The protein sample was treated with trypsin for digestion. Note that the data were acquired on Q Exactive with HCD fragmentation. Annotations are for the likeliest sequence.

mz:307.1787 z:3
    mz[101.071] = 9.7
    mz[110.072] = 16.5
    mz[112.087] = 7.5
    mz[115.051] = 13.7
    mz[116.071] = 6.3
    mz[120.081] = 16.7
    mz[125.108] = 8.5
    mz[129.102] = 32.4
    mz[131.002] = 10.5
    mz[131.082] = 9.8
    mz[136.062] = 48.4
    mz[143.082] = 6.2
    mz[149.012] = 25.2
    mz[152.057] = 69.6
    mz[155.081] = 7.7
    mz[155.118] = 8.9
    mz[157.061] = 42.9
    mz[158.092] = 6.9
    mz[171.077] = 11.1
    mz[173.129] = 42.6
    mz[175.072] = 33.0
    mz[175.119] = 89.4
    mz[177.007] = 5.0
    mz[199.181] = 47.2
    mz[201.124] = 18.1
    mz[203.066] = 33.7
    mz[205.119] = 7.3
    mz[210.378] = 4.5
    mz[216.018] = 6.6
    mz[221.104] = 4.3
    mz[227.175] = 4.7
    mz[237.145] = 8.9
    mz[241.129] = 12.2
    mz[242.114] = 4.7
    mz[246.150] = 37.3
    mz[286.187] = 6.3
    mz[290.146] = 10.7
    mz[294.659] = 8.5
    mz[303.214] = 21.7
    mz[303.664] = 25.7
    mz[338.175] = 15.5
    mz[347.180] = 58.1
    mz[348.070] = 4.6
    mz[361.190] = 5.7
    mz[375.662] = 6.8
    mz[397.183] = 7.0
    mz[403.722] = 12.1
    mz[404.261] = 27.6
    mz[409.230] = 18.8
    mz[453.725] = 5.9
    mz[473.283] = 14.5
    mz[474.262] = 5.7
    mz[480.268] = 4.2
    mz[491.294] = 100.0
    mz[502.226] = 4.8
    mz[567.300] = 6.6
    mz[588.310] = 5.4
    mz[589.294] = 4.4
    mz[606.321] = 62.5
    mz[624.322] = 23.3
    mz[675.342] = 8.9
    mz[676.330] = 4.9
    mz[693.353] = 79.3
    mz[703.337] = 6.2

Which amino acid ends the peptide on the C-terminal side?
R = arginine.

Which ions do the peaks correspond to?
175.12  y1 +R
303.21  y2 +K
404.26  y3 +T
491.29  y4 +S
246.15  y4^2+
606.32  y5 +D
303.66  y5^2+
693.35  y6 +S
347.18  y6^2+
403.72  y7^2+ +L
227.18  b2 +LL
158.09  y1-17
286.19  y2-17
473.28  y4-18
474.26  y4-17
237.15  y4-18^2+
588.31  y5-18
589.29  y5-17
294.66  y5-18^2+
675.34  y6-18
676.33  y6-17
338.18  y6-18^2+
199.18  a2
173.13  int. LS-28
175.07  int. SD-28
201.12  int. LS
203.07  int. SD
112.09  imm. R-17

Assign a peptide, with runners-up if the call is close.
{"LLSDSTKR": 0.99}

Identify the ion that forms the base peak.
The annotation at m/z 491.294 is y4, which stands for the last 4 residues (STKR), charge 1+.